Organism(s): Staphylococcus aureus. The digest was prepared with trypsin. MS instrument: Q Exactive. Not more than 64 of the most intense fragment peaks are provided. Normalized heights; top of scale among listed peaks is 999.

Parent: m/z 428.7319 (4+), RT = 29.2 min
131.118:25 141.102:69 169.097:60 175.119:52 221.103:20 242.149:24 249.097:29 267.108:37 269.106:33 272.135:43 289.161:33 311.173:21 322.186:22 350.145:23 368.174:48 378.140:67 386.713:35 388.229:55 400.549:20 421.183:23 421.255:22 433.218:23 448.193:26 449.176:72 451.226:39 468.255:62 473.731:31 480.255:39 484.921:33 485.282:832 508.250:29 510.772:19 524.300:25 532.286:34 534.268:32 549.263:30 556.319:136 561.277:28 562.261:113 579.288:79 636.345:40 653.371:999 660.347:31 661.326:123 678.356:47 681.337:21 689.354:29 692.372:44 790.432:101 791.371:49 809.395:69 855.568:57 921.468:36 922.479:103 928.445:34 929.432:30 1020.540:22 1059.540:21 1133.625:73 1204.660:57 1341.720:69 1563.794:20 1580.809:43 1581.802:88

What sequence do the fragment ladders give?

Given a precursor m/z of 428.7319 and a charge of 4+, the neutral mass equals 1710.898 Da.

y series | from C-terminus | start H2O + H+ (19.018):
y1 175.119: +156.101 = R
y2 289.161: +114.042 = N
y3 388.229: +99.068 = V
y4 485.282: +97.053 = P
y5 556.319: +71.037 = A
y6 653.371: +97.052 = P
y7 790.432: +137.061 = H
y8 921.468: +131.036 = M
y9 1020.540: +99.072 = V
y10 1133.625: +113.085 = L/I
y11 1204.660: +71.035 = A
y12 1341.720: +137.060 = H
Mass difference, last y ion to MH+: 370.19 = a gap that this step does not resolve

For the b series, read from the N-terminus and start from a proton (1.007):
b2 242.149: +241.142 = a gap, perhaps L/I + Q
b4 508.250: +266.101 = a gap, perhaps E + H
b5 579.288: +71.038 = A
b6 692.372: +113.084 = L/I
b8 922.479: +230.107 = a gap, perhaps E + T, or M + V
b9 1059.540: +137.061 = H

Between the cleavages of b 242.149 and y 1341.720, by the precursor mass: 129.04 = E

These steps get as far as [241.142]EHALVMHPAPVNR, leaving the gaps open. L stands for leucine or isoleucine, which have the same mass.

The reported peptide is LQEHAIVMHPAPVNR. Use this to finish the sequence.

241.142: LQ, 241.143 by calculation
The peptide's calculated mass is 1710.899 Da.

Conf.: 0.99
Annotated peaks:
m/z 653.371: y6
m/z 485.282: y4
m/z 556.319: y5
m/z 562.261: b5-17
m/z 922.479: b8
m/z 790.432: y7
m/z 1581.802: y14-17
m/z 579.288: b5
m/z 1133.625: y10
m/z 141.102: int. PA-28
m/z 1341.720: y12
m/z 468.255: y4-17
m/z 169.097: int. PA
m/z 1204.660: y11
m/z 388.229: y3
m/z 175.119: y1
m/z 368.174: int. VMH
m/z 692.372: b6
m/z 272.135: y2-17
m/z 1580.809: y14-18
m/z 636.345: y6-17
m/z 451.226: int. EHAI
m/z 480.255: a4
m/z 267.108: int. EH
m/z 921.468: y8
m/z 289.161: y2
m/z 269.106: int. MH
m/z 249.097: int. EH-18
m/z 508.250: b4
m/z 561.277: b5-18
m/z 242.149: b2
m/z 421.255: int. HAIV
m/z 1020.540: y9
m/z 322.186: int. HAI
m/z 1059.540: b9
m/z 311.173: int. PVN
m/z 510.772: y9^2+